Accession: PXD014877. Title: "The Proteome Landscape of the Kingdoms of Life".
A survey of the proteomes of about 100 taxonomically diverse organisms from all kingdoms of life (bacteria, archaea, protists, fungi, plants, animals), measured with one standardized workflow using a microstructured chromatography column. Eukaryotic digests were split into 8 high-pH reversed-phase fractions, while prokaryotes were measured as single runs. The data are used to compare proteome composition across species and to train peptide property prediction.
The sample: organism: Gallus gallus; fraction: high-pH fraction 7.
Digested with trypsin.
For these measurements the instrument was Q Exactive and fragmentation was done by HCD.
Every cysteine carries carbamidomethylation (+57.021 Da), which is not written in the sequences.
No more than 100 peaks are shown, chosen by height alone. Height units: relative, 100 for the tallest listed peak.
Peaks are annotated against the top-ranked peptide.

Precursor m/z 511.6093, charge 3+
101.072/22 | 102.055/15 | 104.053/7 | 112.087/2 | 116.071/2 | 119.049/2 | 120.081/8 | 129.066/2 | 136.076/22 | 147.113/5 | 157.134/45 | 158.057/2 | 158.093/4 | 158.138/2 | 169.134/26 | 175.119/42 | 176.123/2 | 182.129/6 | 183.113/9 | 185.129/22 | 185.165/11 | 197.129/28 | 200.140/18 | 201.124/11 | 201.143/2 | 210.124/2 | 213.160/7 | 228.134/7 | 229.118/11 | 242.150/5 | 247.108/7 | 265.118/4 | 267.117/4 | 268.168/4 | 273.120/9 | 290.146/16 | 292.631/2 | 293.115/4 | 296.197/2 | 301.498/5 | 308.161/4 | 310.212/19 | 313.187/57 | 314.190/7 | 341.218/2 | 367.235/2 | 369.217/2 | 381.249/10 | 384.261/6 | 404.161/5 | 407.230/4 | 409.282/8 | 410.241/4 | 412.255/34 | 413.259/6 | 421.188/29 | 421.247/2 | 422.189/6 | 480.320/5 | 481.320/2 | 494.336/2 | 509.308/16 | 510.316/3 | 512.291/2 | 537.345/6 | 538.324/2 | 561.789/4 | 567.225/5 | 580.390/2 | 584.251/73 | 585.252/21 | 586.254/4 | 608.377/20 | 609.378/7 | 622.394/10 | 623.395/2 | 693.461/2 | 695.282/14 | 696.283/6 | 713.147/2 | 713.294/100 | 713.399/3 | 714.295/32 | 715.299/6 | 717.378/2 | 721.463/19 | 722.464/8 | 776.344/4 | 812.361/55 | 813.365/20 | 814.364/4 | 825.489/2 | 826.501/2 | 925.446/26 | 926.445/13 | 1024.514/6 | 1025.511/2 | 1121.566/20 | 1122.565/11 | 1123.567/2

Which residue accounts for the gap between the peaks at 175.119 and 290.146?
Delta = 115.027; match: aspartate (D) (residue mass 115.027).

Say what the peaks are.
y1 at 175.119, y2 at 290.146, y3 at 421.188, y4 at 584.251, y4²⁺ at 292.631, y5 at 713.294, y6 at 812.361, y7 at 925.446, y8 at 1024.514, y9 at 1121.566, b2 at 185.129, b3 at 313.187, b4 at 412.255, b5 at 509.308, b6 at 608.377, b7 at 721.463, y1-NH3 at 158.093, y2-NH3 at 273.120, y3-NH3 at 404.161, y4-NH3 at 567.225, y5-H2O at 695.282, a2 at 157.134, a4 at 384.261, int. VP-CO at 169.134, int. VL-CO at 185.165, int. VP at 197.129, int. QV-CO at 200.140, int. VE-CO at 201.124, int. VL at 213.160, int. QV at 228.134, int. VE at 229.118, int. LQ at 242.150, int. EY-CO at 265.118, int. EY at 293.115, int. VPV at 296.197, int. PVL at 310.212, int. LQV at 341.218, int. VPVL at 409.282, int. PVLVE at 538.324, Q immonium at 101.072, E immonium at 102.055, M immonium at 104.053, R-NH3 immonium at 112.087, Y immonium at 136.076, a2 isotope at 158.138, y1 isotope at 176.123, int. QV-CO isotope at 201.143, b3 isotope at 314.190, b4 isotope at 413.259, y3 isotope at 422.189, b5 isotope at 510.316, y4 isotope at 585.252, y4 2nd isotope at 586.254, b6 isotope at 609.378, y5-H2O isotope at 696.283, y5 isotope at 714.295, y5 2nd isotope at 715.299, b7 isotope at 722.464, y6 isotope at 813.365, y6 2nd isotope at 814.364, y7 isotope at 926.445, y8 isotope at 1025.511, y9 isotope at 1122.565, y9 2nd isotope at 1123.567

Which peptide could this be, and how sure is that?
{"ALQVPVLVEYMDR": 0.99}